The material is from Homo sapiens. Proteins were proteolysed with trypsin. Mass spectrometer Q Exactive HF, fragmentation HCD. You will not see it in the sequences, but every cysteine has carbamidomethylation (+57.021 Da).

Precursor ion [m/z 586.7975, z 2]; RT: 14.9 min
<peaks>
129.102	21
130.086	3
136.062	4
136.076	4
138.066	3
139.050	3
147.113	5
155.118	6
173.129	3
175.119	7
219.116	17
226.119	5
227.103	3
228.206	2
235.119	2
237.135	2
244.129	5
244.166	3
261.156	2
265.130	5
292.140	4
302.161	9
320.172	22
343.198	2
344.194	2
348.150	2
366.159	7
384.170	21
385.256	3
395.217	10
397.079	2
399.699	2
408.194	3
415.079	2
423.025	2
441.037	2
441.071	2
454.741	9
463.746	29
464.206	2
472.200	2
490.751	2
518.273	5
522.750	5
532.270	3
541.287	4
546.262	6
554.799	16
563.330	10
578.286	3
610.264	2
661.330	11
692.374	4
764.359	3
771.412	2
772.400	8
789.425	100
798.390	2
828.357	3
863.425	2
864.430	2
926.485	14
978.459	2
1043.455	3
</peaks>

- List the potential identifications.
  M[Oxidation]VHPEYRPK, secure

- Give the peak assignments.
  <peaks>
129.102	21 y1-18
130.086	3 y1-17
136.062	4 ?
136.076	4 Imm-Y
138.066	3 ?
139.050	3 ?
147.113	5 y1
155.118	6 ?
173.129	3 ?
175.119	7 ?
219.116	17 a2
226.119	5 ?
227.103	3 PE internal
228.206	2 ?
235.119	2 HP internal
237.135	2 VH internal
244.129	5 ?
244.166	3 y2
261.156	2 ?
265.130	5 ?
292.140	4 ?
302.161	9 ?
320.172	22 b3-64
343.198	2 ?
344.194	2 ?
348.150	2 ?
366.159	7 b3-18
384.170	21 b3
385.256	3 ?
395.217	10 y6^2
397.079	2 ?
399.699	2 ?
408.194	3 ?
415.079	2 ?
423.025	2 ?
441.037	2 ?
441.071	2 ?
454.741	9 y7-18^2
463.746	29 y7^2
464.206	2 ?
472.200	2 ?
490.751	2 ?
518.273	5 ?
522.750	5 ?
532.270	3 ?
541.287	4 ?
546.262	6 ?
554.799	16 prec-64^2
563.330	10 y4
578.286	3 prec-17^2
610.264	2 b5
661.330	11 ?
692.374	4 y5
764.359	3 ?
771.412	2 y6-18
772.400	8 y6-17
789.425	100 y6
798.390	2 ?
828.357	3 ?
863.425	2 ?
864.430	2 ?
926.485	14 y7
978.459	2 ?
1043.455	3 ?
</peaks>

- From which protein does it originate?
  Casein kinase II subunit beta (CSNK2B, P67870), residues 169 to 177.

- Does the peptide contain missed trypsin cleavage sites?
  Missed sites: 0.

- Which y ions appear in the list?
  y1, y2, y4, y5, y6 and y7.

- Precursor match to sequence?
  The expected m/z is 586.7977, making the error -0.3 ppm.